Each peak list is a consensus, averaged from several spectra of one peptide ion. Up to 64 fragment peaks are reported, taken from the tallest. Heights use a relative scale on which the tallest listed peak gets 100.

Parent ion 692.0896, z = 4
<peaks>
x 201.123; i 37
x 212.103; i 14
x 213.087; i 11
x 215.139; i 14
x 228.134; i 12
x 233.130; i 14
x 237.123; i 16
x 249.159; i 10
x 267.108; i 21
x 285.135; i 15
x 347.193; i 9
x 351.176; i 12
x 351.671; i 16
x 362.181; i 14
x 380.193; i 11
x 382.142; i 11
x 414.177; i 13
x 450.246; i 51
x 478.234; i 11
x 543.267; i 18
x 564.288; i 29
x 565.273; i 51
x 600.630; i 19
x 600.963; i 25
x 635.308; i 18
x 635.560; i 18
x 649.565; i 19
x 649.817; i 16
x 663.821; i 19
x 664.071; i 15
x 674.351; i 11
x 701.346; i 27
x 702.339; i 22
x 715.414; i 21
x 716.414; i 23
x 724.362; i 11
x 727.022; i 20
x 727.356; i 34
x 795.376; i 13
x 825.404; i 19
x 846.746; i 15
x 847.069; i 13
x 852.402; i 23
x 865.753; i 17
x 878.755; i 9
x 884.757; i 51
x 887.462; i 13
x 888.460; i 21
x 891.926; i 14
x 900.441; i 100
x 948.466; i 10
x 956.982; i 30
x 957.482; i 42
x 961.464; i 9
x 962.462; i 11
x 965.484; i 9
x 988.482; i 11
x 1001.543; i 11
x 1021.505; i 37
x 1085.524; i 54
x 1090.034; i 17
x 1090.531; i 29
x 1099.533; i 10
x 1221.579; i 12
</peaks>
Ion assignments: y3 at 450.246, y4 at 564.288, y5 at 701.346, y5^2+ at 351.176, y7 at 961.464, y12^2+ at 795.376, y14^2+ at 900.441, y14^3+ at 600.630, y15^2+ at 956.982, y16^2+ at 1021.505, y17^2+ at 1090.034, y17^3+ at 727.022, y20^3+ at 846.746, y20^4+ at 635.308, y21^3+ at 865.753, y21^4+ at 649.565, y22^3+ at 884.757, y22^4+ at 663.821, b3 at 228.134, y14-17^2+ at 891.926, b9-18 at 948.466, internal-GGP at 212.103, internal-HEI-18 at 362.181, internal-HEI at 380.193, internal-FHE at 414.177, y14^3+ 13C at 600.963, y20^4+ 13C at 635.560, y21^4+ 13C at 649.817, y22^4+ 13C at 664.071, y5 13C at 702.339, y17^3+ 13C at 727.356, y20^3+ 13C at 847.069, y15^2+ 13C at 957.482, y7 13C at 962.462, y17^2+ 13C at 1090.531
ID: LGGPN[Deamidated]FHEIPINRPTC[Carbamidomethyl]PYHNFQR (0.95)
Mods: deamidation on N5 and carbamidomethylation on C16; Calculated monoisotopic mass: 2764.3292 Da; Matched intensity: 61%; Bonds covered: 12 of 22; Protein: Catalase HPII (katE, P21179); Protein positions: 423-445; Taxon: Escherichia coli

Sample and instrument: The sample comes from Escherichia coli. Fragmentation = HCD.